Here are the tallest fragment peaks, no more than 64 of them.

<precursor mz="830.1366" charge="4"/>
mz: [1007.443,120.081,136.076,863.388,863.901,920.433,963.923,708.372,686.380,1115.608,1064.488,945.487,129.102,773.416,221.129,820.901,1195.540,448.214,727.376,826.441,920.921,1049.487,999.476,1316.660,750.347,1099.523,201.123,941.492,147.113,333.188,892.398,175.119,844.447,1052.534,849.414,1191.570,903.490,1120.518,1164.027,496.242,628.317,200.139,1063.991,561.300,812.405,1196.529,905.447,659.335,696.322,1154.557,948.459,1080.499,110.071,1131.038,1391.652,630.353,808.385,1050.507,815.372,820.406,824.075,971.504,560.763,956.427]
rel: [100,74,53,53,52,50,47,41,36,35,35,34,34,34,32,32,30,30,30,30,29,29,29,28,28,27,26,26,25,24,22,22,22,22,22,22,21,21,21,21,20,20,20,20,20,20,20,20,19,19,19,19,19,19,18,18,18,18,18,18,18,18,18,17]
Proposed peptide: no reliable match
Measured neutral mass: 3316.517 Da

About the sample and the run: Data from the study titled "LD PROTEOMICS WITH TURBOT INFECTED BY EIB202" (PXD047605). Species: Scophthalmus maximus. Conditions of this sample: material: liver lipid droplets; time: 48 hours post-injection; treatment: PBS injection (control). The proteins underwent trypsin digestion. Mass spectrometer: Q Exactive HF. Fragmentation method: HCD.